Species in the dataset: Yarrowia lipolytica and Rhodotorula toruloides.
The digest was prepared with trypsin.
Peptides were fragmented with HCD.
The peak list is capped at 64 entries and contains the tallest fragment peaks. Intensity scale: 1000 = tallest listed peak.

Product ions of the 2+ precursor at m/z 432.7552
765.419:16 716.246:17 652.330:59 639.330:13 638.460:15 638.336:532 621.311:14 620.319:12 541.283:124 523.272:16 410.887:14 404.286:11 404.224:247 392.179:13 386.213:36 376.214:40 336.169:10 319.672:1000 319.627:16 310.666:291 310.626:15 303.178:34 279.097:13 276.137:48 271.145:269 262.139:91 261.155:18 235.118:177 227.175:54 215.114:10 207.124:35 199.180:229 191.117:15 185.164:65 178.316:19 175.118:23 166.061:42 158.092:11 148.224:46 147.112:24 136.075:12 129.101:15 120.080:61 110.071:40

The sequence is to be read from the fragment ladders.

The precursor is at m/z 432.7552, its charge is 2+, and its neutral mass is 863.496 Da.

The y-ion series, read from the C-terminus, with a start of 19.018 (water plus a proton):
y1 175.118: +156.100 = R
y? 303.178: +128.060 = a gap, perhaps Q, or A + G
y? 404.224: +101.046 = T
y? 541.283: +137.059 = H
y? 638.336: +97.053 = P
From the final y ion to the whole peptide (MH+): 226.17 = tentatively L/I + L/I

From these steps alone: (226.17 Da)PHT(128.060 Da)R.

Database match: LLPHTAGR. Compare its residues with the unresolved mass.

226.17: LL, 226.168 by calculation
128.060: AG, 128.059 by calculation
The whole peptide comes to 863.498 Da, against 863.496 measured.

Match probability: 0.99
Annotation:
175.118 → y(1) +R
303.178 → y(3) +AG
404.224 → y(4) +T
541.283 → y(5) +H
271.145 → y(5) 2+
638.336 → y(6) +P
319.672 → y(6) 2+
376.214 → y(7) 2+ +L
227.175 → b(2) +LL
158.092 → y(1)-NH3
215.114 → y(2)-NH3
386.213 → y(4)-H2O
523.272 → y(5)-H2O
262.139 → y(5)-H2O 2+
620.319 → y(6)-H2O
621.311 → y(6)-NH3
310.666 → y(6)-H2O 2+
199.180 → a(2)
207.124 → int PH-CO
235.118 → int PH
336.169 → int PHT
110.071 → Imm-H